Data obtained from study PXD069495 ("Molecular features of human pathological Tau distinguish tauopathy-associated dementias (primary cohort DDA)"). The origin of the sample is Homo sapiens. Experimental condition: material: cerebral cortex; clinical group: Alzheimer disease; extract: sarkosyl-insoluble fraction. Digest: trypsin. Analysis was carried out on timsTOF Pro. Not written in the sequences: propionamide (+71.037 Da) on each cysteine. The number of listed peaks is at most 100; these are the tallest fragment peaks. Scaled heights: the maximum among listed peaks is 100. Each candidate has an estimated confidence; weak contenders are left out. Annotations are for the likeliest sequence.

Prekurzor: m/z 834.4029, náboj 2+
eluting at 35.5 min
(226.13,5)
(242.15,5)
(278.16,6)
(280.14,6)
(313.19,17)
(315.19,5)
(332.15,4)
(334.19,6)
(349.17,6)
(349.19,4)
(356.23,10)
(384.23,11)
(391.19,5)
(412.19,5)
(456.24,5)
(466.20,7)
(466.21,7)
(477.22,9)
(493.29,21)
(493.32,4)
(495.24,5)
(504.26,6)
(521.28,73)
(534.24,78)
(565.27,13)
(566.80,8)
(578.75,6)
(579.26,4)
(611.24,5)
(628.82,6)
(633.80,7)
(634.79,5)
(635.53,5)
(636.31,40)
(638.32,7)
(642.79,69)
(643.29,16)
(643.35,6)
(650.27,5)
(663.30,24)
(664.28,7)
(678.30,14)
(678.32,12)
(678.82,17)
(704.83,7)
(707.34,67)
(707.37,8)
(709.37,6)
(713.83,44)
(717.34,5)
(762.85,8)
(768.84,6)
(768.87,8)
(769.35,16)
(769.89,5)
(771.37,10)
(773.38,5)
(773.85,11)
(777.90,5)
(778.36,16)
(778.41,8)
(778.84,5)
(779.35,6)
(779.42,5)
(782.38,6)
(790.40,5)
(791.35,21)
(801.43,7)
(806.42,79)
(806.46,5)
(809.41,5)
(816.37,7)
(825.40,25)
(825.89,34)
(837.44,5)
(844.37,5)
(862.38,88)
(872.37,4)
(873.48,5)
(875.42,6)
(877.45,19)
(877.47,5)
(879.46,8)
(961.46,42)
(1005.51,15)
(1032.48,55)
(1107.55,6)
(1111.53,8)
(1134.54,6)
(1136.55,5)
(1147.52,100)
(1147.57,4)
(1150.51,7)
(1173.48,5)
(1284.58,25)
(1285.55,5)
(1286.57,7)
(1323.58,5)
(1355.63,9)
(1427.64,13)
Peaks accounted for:
* 349.17 = y2+
* 477.22 = y3+
* 534.24 = y4+
* 663.30 = y5+
* 791.35 = y6+
* 862.38 = y7+
* 961.46 = y8+
* 1032.48 = y9+
* 1147.52 = y10+
* 1284.58 = y11+
* 642.79 = y11++
* 1355.63 = y12+
* 678.30 = y12++
* 713.83 = y13++
* 242.15 = b2+
* 313.19 = b3+
* 384.23 = b4+
* 521.28 = b5+
* 636.31 = b6+
* 707.34 = b7+
* 806.42 = b8+
* 877.45 = b9+
* 1005.51 = b10+
* 1134.54 = b11+
* 844.37 = y7-H2O+
* 704.83 = y13-H2O++
* 768.84 = y14-H2O++
* 769.35 = y14-NH3++
* 504.26 = b5-NH3+
* 356.23 = a4+
* 493.29 = a5+
* 825.40 = precursor-H2O++
* 825.89 = precursor-NH3++
* 280.14 = internal-AAH
Plausible peptides:
1. IQAAHDAVAQEGQCR 0.99
Modifications: only the fixed ones | Molecular formula: C67H110N24O24S | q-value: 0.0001 | Protein: Ubiquitin carboxyl-terminal hydrolase isozyme L1 (UCHL1, P09936) | Cleavage: one end was not made by the enzyme | Order not shown by the fragments: I1-Q2, C14-R15